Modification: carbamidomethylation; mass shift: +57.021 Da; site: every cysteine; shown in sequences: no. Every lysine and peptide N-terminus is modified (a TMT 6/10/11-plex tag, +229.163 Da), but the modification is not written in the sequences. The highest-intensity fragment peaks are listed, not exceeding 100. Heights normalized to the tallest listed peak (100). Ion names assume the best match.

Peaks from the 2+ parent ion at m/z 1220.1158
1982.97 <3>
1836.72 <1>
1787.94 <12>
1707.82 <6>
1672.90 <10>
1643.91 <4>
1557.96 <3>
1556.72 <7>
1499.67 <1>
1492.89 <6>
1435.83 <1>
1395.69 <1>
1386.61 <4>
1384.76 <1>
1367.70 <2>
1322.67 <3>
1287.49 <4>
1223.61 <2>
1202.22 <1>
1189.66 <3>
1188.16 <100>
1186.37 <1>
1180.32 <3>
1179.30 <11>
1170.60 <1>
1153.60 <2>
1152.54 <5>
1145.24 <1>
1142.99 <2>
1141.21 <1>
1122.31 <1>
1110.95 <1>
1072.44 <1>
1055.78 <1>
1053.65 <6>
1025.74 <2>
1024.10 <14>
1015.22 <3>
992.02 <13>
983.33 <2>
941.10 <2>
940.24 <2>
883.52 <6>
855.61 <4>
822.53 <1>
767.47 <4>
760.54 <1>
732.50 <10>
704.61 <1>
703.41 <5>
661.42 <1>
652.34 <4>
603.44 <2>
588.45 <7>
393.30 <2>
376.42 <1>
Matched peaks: y3 +M(ox)EK at 652.34, y4 +D at 767.47, y8 at 1287.49, y12 at 1707.82, y15^2 +PIE at 1024.10, b1 +Y at 393.30, b3 +PI at 603.44, b4 +E at 732.50, b8 at 1152.54, b12 at 1672.90, b13 +D at 1787.94, y15-18^2 at 1015.22, b8 M+1 at 1153.60
Plausible peptides:
1. YPIEHGIITNW(kyn)DDM(ox)EK - very likely
Formula: C103[13C]8H169N23[15N]2O34S | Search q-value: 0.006

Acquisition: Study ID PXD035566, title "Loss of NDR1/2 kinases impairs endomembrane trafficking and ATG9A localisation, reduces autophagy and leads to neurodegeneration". The sample under study is from Mus musculus. Sample details: strain: C57BL/6J background; material: hippocampus; time: postnatal day 20; extract: total proteome (phospho-enrichment flow-through), high-pH reversed-phase fraction; tmt mix: 5 control and 5 Ndr1/2 double knockout hippocampi; fraction: high-pH fraction 4. The proteins had been digested by trypsin. How were the spectra acquired? On Orbitrap Eclipse, using CID. MS2 resolution: low (0.5 m/z tolerance).